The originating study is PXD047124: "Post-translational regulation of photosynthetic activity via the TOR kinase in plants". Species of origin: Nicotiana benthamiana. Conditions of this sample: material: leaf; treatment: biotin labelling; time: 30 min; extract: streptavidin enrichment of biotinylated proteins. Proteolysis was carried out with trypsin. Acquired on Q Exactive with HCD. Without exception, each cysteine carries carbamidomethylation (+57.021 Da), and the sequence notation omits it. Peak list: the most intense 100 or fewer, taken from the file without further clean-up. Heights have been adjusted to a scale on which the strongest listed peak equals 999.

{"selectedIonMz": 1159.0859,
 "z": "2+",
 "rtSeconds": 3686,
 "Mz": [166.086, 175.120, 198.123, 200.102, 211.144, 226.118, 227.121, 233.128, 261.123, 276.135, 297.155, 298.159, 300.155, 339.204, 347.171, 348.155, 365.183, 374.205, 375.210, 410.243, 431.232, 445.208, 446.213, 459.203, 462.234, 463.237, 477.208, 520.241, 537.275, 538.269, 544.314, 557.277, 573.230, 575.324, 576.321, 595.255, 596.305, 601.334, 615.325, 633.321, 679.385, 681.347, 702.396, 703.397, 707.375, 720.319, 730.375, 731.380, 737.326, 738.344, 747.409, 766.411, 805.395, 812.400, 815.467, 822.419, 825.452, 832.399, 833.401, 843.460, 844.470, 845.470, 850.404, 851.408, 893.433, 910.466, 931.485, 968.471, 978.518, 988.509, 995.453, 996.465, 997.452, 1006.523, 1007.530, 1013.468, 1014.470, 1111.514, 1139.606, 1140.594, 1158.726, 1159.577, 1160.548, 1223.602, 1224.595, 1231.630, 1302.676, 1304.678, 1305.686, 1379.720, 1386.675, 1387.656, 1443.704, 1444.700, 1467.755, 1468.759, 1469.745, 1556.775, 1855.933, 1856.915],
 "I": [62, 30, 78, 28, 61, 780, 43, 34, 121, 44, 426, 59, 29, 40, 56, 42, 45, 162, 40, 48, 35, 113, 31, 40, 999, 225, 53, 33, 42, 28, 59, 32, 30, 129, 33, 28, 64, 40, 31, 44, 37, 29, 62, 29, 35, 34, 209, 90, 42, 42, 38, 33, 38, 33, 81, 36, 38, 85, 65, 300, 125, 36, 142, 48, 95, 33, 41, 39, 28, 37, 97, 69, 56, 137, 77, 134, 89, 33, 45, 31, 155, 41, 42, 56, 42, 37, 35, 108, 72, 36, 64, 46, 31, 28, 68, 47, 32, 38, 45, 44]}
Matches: {"FQGGSPYIYPLYGLGELPQAF": "99%"}
Modifications: none
Chemical formula: C113H157N23O30
Calculated monoisotopic mass: 2316.1467 Da
Precursor mass error: +4.6 ppm
Observed mass: 2316.157 Da
Fragment assignments:
y1 166.086
b2 276.135
internal-PQA 297.155
internal-PQA M+1 298.159
internal-LGE 300.155
internal-LPQ 339.204
y3-H2O 347.171
y3-NH3 348.155
y3 365.183
internal-PYI 374.205
internal-PYI M+1 375.210
internal-LPQA 410.243
internal-PLYG 431.232
y4-NH3 445.208
y4-NH3 M+1 446.213
b5-H2O 459.203
y4 462.234
y4 M+1 463.237
b5 477.208
internal-PLYGL 544.314
y5 575.324
internal-PLYGLG 601.334
b7 737.326
internal-PYIYPL 747.409
a8 822.419
b8-H2O 832.399
b8-H2O M+1 833.401
b8 850.404
b8 M+1 851.408
y9 931.485
b9-H2O 995.453
b9-H2O M+1 996.465
b9 1013.468
b9 M+1 1014.470
b11 1223.602
b11 M+1 1224.595
y12 1304.678
y12 M+1 1305.686
b12 1386.675
b13 1443.704
b13 M+1 1444.700
y13 1467.755
y13 M+1 1468.759
b14 1556.775
b17 1855.933